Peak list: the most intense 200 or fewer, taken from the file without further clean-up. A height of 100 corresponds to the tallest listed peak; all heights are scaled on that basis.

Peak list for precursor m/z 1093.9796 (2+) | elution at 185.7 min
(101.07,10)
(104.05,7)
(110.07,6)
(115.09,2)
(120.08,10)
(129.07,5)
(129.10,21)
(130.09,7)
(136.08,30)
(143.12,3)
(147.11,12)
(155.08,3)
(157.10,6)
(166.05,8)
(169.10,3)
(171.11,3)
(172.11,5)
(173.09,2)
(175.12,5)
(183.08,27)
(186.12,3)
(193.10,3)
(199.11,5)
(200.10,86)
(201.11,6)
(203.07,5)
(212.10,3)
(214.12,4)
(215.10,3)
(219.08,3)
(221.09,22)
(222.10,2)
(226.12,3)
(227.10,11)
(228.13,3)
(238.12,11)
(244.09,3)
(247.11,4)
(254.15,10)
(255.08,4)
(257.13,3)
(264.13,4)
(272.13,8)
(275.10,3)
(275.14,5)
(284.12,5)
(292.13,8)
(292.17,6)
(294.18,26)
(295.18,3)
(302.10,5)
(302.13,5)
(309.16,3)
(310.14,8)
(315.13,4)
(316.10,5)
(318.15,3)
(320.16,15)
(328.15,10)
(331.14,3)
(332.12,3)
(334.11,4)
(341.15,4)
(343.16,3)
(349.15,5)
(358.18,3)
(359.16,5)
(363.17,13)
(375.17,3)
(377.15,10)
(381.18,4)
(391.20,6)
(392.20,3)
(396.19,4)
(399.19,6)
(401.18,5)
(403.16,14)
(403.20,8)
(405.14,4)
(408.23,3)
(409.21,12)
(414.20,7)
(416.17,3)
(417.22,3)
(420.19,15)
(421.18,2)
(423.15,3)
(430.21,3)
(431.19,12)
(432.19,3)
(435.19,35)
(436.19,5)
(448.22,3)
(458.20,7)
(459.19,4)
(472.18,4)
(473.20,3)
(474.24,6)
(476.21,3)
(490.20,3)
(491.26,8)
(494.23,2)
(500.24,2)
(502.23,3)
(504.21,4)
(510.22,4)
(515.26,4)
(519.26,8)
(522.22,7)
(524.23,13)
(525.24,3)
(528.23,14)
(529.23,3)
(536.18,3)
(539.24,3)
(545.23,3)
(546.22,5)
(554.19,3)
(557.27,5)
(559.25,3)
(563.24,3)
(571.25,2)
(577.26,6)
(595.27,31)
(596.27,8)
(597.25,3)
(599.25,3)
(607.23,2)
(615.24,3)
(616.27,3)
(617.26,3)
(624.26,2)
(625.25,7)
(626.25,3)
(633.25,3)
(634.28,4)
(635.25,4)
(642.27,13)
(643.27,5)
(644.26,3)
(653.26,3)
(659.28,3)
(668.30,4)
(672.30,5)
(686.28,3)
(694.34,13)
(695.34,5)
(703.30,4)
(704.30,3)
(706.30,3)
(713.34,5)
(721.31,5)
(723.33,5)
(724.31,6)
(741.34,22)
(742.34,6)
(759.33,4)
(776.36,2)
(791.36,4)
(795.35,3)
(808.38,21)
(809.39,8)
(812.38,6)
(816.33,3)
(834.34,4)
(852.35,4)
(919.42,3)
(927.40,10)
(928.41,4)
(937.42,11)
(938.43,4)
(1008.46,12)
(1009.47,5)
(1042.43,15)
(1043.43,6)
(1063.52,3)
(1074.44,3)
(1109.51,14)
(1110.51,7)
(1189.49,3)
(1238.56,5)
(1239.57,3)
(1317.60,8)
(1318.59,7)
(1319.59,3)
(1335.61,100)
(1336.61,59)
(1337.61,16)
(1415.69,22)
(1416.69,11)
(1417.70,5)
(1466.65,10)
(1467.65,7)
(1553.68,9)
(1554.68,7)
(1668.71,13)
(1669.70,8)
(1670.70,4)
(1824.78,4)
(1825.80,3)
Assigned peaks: y1 +K at 147.11; y2 +F at 294.18; y3 +D at 409.21; y4 +D at 524.23; y5 +A at 595.27; y6 +V at 694.34; y7 +N at 808.38; y8 +E at 937.42; y9 +A at 1008.46; y10 +T at 1109.51; y11 +E at 1238.56; y12 +P at 1335.61; y12^2 at 668.30; y13 +M at 1466.65; y14 +S at 1553.68; y15 +D at 1668.71; y17 +GV at 1824.78; b2 +AQ at 200.10; b3 +Y at 363.17; b4 +G at 420.19; b5 +V at 519.26; b6 +D at 634.28; b7 +S at 721.31; b8 +M at 852.35; y1-H2O at 129.10; y1-NH3 at 130.09; y3-H2O at 391.20; y5-H2O at 577.26; y7-NH3 at 791.36; y8-H2O at 919.42; y12-H2O at 1317.60; b2-NH3 at 183.08; b4-NH3 at 403.16; b5-NH3 at 502.23; b6-H2O at 616.27; b6-NH3 at 617.26; b7-H2O at 703.30; b8-H2O at 834.34; a2 at 172.11; a4 at 392.20; a5 at 491.26; internal VA-CO at 143.12; internal TA-H2O at 155.08; internal GV at 157.10; internal VA at 171.11; internal TA at 173.09; internal NV-CO at 186.12; internal YG-CO at 193.10; internal PE-CO at 199.11; internal DS at 203.07; internal NV at 214.12; internal VD at 215.10; internal SM at 219.08; internal YG at 221.09; internal PE at 227.10; internal EN at 244.09; internal QY-CO at 264.13; internal VDS-H2O at 284.12; internal QY at 292.13; internal ADD at 302.10; internal VDS at 302.13; internal PET-H2O at 310.14; internal AEN at 315.13; internal DSM-H2O at 316.10; internal YGV at 320.16; internal PET at 328.15; internal DSM at 334.11; internal ENV at 343.16; internal QYG at 349.15; internal GVDS at 359.16; internal PETA at 399.19; internal AENV at 414.20; internal TAEN at 416.17; internal YGVD at 435.19; internal MPET at 459.19; internal PETAE at 528.23; internal PETAEN at 642.27; imm(Q) at 101.07; imm(M) at 104.05; imm(F) at 120.08; imm(Y) at 136.08; b2 isotope at 201.11; internal YG isotope at 222.10; y2 isotope at 295.18; internal YGVD isotope at 436.19; y4 isotope at 525.24; y5 isotope at 596.27; internal PETAEN isotope at 643.27; y6 isotope at 695.34; b7-H2O isotope at 704.30; y7 isotope at 809.39; y8 isotope at 938.43; y9 isotope at 1009.47; y10 isotope at 1110.51; y11 isotope at 1239.57; y12-H2O isotope at 1318.59; y12-H2O 2nd isotope at 1319.59; y12 isotope at 1336.61; y12 2nd isotope at 1337.61; y13 isotope at 1467.65; y14 isotope at 1554.68; y15 isotope at 1669.70; y15 2nd isotope at 1670.70; y17 isotope at 1825.80
Best candidate: AQYGVDSMPETAENVADDFK
Posterior probability: 0.99
Alternatives: none found
Elemental formula: C93H139N23O36S
Bond coverage: 18 of 19
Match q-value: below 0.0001
Protein: Beta-ketoadipyl-CoA thiolase (pcaF, A0ABR4RCN1)
Position in protein: 157-176
Order not fixed by the main ion series: A1-Q2

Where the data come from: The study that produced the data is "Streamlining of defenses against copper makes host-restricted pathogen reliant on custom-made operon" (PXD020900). Material from Bordetella bronchiseptica was analysed. Sample details: material: cells; medium: Stainer-Scholte medium. Digested with trypsin. Analysis was carried out on Q Exactive.